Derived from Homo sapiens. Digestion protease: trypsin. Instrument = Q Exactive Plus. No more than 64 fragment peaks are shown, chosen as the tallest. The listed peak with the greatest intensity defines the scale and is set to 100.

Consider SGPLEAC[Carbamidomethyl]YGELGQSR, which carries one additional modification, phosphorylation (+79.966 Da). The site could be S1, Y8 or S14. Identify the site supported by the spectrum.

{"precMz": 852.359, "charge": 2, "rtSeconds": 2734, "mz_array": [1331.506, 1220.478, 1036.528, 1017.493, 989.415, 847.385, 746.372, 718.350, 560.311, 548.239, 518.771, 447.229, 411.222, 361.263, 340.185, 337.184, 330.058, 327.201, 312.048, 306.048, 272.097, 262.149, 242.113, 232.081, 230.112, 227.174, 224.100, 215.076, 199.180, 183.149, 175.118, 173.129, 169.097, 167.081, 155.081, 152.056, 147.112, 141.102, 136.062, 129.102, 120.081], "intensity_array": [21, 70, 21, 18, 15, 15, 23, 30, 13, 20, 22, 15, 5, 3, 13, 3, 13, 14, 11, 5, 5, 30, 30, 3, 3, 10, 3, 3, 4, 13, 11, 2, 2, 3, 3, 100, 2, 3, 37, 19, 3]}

The modification is located at Y8, i.e. SGPLEAC[Carbamidomethyl]Y[Phospho]GELGQSR. With the modification on Y8 there is a fit to y(2)+ at 262.149, y(4)+ at 447.229 and y(7)+ at 746.372; with it on S14 there is not. The observation of b(3)+ at 242.113, y(8)+ at 989.415 and y(10)+ at 1220.478 is consistent with Y8 and inconsistent with S1.

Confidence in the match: 0.99
Peak labels: {"y(10)+": 1220.478, "b(3)+": 242.113, "y(2)+": 262.149, "y(7)+": 746.372, "y(11)-H2O+": 1331.506, "y(8)+": 989.415, "y(4)+": 447.229, "y(5)+": 560.311, "int(PLE)": 340.185, "y(1)+": 175.118, "int(PLEA)": 411.222, "b(3)-H2O+": 224.100, "b(4)-H2O+": 337.184}